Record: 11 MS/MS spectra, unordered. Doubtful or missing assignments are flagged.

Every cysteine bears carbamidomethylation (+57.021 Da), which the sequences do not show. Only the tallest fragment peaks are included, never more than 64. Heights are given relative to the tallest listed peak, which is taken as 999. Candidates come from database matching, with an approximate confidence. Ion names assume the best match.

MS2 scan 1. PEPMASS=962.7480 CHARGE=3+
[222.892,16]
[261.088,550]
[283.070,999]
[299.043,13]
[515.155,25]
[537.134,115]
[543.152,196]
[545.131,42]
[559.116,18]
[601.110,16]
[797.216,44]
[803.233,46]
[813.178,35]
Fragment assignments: no assignments
Top hit: unknown

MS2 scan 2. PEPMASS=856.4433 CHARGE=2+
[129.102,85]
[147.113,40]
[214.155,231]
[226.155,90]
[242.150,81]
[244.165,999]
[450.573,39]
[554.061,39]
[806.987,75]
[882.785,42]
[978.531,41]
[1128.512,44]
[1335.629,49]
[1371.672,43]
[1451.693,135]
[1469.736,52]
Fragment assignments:
- y1 +K, 147.113
- y2 +P, 244.165
- y1-H2O, 129.102
- y2-H2O, 226.155
- b13-NH3, 1451.693
Top hit: MSSTTQAVQRKSYPK (uncertain)

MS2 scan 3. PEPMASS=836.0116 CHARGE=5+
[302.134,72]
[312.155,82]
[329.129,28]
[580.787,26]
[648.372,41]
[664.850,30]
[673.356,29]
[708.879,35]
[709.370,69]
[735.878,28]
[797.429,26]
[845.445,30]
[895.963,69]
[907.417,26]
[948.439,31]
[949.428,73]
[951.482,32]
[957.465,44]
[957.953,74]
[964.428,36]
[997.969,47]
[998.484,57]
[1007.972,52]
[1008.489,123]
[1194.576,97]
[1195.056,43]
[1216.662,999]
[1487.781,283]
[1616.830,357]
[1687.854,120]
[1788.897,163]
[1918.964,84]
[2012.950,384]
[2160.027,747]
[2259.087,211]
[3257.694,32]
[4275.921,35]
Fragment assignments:
- y5, 648.372
- y10, 1216.662
- y11(2+) +E, 673.356
- y12(2+) +A, 708.879
- y13 +A, 1487.781
- y14 +E, 1616.830
- y15 +A, 1687.854
- y16 +T, 1788.897
- b8, 964.428
- b10(2+) +PV, 580.787
- b17(2+), 957.465
- b18 +V, 2012.950
- b19 +F, 2160.027
- b20 +V, 2259.087
- b21(2+) +E, 1194.576
- y11-NH3(2+), 664.850
- y13-NH3(2+), 735.878
- b3-H2O, 329.129
- b17-H2O(2+), 948.439
- b18-H2O(2+), 997.969
- b18-NH3(2+), 998.484
- int(ETA), 302.134
Top hit: VSCTCTRVPVLDGHTETVFVETAEAAEPEDVKKEMLK (probable)
Molecular formula: C178H291N47O62S3
Theoretical neutral mass: 4175.0225 Da
Share of listed intensity explained: 82%
Bonds covered: 14 of 36

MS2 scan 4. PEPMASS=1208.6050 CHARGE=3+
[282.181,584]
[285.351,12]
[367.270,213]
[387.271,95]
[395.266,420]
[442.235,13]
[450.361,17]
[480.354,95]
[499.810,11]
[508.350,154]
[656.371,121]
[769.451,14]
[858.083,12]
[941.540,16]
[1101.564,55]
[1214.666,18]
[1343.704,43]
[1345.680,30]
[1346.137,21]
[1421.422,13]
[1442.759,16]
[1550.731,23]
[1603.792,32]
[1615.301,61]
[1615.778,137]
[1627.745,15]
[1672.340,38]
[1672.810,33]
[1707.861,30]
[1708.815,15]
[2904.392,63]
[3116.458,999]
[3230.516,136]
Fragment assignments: no assignments
Top hit: no confident match

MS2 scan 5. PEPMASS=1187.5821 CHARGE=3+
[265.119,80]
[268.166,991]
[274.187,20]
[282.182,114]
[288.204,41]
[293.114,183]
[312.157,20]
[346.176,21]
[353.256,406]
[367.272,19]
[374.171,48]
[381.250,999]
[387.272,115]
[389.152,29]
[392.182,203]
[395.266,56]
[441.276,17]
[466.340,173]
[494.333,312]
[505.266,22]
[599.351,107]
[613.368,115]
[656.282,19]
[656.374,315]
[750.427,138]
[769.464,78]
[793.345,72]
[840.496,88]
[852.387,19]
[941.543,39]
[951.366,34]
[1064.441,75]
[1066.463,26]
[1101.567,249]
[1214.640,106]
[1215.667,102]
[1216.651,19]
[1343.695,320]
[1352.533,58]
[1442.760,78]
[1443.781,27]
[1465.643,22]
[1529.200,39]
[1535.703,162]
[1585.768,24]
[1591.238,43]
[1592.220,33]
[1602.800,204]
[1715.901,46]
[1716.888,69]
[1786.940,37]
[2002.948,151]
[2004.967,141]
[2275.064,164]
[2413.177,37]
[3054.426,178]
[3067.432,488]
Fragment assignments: no assignments
Top hit: unidentified

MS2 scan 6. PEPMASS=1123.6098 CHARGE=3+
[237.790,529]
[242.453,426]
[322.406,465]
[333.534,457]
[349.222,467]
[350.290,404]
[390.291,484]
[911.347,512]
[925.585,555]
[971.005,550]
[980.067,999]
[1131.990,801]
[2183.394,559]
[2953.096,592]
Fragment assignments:
- y9, 925.585
- y18(2+), 980.067
- y7-H2O(2+), 349.222
Top hit: AYVTFACQQEVLPQYAFSLVKPLVSAGLLR (uncertain)

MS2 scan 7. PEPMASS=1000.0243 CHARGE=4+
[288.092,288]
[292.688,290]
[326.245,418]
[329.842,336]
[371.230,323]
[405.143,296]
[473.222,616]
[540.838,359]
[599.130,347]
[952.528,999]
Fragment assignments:
- y8, 952.528
- b3 +IVL, 326.245
- int(VLAS), 371.230
Top hit: IVLASGDIEESFYDTVKAFNLAEKYQLPVIHMLDK (uncertain)

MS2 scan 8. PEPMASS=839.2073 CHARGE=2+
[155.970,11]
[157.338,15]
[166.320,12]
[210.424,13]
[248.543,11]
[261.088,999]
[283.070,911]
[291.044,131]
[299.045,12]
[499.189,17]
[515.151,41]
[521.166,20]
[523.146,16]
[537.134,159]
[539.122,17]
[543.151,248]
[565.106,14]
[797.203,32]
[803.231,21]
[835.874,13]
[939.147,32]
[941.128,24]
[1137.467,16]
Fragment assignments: no assignments
Top hit: none found

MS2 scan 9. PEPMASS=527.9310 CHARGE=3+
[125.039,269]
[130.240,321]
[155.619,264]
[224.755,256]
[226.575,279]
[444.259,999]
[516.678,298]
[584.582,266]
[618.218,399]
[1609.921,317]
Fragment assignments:
- b4, 444.259
Top hit: RTSVLTDSMVEESK (uncertain)

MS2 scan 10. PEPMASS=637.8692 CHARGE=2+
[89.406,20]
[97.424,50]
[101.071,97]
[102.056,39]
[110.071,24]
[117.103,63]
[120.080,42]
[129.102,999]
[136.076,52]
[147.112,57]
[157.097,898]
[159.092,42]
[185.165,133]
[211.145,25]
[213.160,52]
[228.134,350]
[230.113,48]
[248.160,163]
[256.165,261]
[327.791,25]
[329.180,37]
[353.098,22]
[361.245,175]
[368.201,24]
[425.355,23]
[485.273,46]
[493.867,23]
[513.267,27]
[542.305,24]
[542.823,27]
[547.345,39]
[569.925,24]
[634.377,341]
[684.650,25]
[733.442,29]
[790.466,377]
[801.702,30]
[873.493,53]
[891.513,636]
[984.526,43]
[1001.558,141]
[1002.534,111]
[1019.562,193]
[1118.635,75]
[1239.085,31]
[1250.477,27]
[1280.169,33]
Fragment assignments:
- y1 +K, 147.112
- y2 +T, 248.160
- y3 +I, 361.245
- y1-H2O, 129.102
Top hit: KNTLTVAADITK (outside chance)

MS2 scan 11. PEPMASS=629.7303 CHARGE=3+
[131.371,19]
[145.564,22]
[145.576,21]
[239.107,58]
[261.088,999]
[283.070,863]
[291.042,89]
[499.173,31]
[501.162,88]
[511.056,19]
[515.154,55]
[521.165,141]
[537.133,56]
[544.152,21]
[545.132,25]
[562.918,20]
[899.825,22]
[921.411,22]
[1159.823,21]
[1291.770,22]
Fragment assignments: no assignments
Top hit: not identified

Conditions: The sample comes from Nitrososphaera viennensis EN76. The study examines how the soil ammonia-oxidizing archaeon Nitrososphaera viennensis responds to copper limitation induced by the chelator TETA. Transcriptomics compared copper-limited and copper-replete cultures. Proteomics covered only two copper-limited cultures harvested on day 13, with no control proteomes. Biomass filtered, bead-beating lysis, TRIzol protein extraction, methanol/acetone wash, in-solution Lys-C/trypsin digestion, desalting; 0.5 µg peptides on EASY-Spray C18, label-free DDA HCD on Q Exactive Plus. Digestion of the proteins employed trypsin. Instrument for these spectra: Q Exactive Plus. Peaks come from MaxQuant's processed lists, in which most multiply charged fragments are given as 1+.